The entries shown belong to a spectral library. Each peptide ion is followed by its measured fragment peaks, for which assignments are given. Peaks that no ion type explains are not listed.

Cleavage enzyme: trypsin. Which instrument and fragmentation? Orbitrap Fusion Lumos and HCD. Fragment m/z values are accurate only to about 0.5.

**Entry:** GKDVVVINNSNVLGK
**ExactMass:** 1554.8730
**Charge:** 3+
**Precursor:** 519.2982
MZ  I(rel)  Annotation
598.4  100  b6
845.5  70  y8
499.3  62  b5
731.5  39  y7
599.4  38  b6 iso1
828.5  34  y8-NH3
617.4  32  y6
846.5  29  y8 iso1
204.2  29  y2
400.2  27  b4
317.3  26  y3
301.2  20  b3
500.3  19  b5 iso1
530.4  18  y5
711.5  17  b7
186.1  17  b2
829.4  16  y8-NH3 iso1
413.3  14  b8 2+
618.4  14  y6 iso1
732.5  12  y7 iso1
416.3  12  y4
958.6  11  y9
529.3  11  y10 2+
941.5  11  y9-NH3
714.4  10  y7-NH3
512.4  10  y5-H2O
712.5  10  b7 iso1
470.4  9  b9 2+
580.4  9  b6-H2O
942.6  8  y9-NH3 iso1
372.3  8  a4
959.6  6  y9 iso1
531.5  6  y5 iso1
Chance of being right: 99%